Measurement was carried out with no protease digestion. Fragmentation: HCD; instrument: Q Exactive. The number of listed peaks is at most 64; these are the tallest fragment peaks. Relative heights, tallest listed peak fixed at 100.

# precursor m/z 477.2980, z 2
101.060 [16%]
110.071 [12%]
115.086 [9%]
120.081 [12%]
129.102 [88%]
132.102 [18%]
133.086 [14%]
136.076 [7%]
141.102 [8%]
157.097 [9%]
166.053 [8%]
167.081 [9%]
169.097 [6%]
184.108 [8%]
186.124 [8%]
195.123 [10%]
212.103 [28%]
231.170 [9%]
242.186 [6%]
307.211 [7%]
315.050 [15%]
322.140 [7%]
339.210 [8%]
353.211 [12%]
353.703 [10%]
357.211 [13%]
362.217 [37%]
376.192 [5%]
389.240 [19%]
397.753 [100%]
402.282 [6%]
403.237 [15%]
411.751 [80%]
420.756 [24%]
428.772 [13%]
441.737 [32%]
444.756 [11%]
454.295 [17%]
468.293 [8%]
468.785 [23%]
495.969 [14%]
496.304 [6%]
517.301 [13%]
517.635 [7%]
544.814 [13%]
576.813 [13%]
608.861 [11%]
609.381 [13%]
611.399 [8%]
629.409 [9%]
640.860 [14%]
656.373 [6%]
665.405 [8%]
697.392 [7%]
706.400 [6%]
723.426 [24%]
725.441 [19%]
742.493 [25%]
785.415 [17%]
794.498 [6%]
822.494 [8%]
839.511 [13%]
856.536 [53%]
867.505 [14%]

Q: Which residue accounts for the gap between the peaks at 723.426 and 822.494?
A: Between the peaks lies a gap of 99.068, matching valine (V), for which the residue mass is 99.068.

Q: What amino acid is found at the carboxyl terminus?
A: It is leucine or isoleucine (L/I).

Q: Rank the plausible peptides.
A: PNLRKNVL
How sure: firm
Could also be: nothing close

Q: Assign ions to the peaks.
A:
132.102,y1
184.108,a2
212.103,b2
231.170,y2
353.211,b6-H2O²⁺
353.703,b6-NH3²⁺
362.217,b6²⁺
403.237,b7-NH3²⁺
411.751,b7²⁺
428.772,y7²⁺
468.293,precursor-H2O²⁺
468.785,precursor-NH3²⁺
609.381,b5
629.409,y5
706.400,b6-NH3
723.426,b6
742.493,y6
794.498,a7
822.494,b7
839.511,y7-NH3
856.536,y7

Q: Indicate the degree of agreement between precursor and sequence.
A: Theory gives m/z 477.2982; the error is then -0.4 ppm.

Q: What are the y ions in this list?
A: y1, y2, y5, y6 and y7.

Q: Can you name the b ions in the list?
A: b2, b5, b6 and b7.

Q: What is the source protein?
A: Transcription elongation factor A protein 1 (TCEA1, P23193), residues 204 to 211.